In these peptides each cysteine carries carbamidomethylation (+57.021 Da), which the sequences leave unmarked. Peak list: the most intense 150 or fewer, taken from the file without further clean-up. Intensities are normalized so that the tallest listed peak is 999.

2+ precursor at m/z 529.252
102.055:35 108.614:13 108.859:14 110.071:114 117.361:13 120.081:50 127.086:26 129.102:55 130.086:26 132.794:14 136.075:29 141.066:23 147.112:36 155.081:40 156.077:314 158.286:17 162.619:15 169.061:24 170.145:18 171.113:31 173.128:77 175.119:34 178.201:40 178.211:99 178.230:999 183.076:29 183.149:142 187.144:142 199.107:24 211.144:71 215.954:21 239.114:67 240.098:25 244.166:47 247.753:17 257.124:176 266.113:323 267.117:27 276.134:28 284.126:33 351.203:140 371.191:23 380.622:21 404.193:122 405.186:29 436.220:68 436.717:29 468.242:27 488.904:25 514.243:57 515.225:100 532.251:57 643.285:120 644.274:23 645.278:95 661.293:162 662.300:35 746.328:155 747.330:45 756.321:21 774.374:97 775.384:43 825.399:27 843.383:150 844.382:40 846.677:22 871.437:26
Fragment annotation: 156.08 [y1 +H], 257.12 [y2 +T], 404.19 [y3 +F], 532.25 [y4 +Q], 661.29 [y5 +E], 774.37 [y6 +L], 871.44 [y7 +P], 436.22 [y7^2], 284.13 [b3 +EGP], 239.11 [y2-18], 514.24 [y4-18], 515.23 [y4-17], 643.29 [y5-18], 644.27 [y5-17], 169.06 [b2-18], 266.11 [b3-18], 102.06 [a1], 127.09 [int(GP-28)], 155.08 [int(GP)], 183.15 [int(PL-28)], 211.14 [int(PL)], 276.13 [int(QF)], 371.19 [int(LEQ)], 468.24 [int(PLEQ)], 110.07 [imm(H)], 120.08 [imm(F)], 267.12 [b3-18 13C], 662.30 [y5 13C], 775.38 [y6 13C]
Assignment: EGPLEQFTH
Conf.: 99%
Formula: C47H68N12O16
Calculated monoisotopic mass: 1056.4876 Da
Intensity explained: 48%
Bonds covered: 7 of 8
Observed mass: 1056.489 Da
Cleavage: one end was not made by the enzyme
Residues whose order the peaks leave open: E1-G2

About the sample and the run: The sample material stems from Arabidopsis thaliana. Sample details: strain: Col-0; method: IP-MS, 140 min gradient, Orbitrap. The peptides result from digestion with trypsin. Fragmentation: HCD.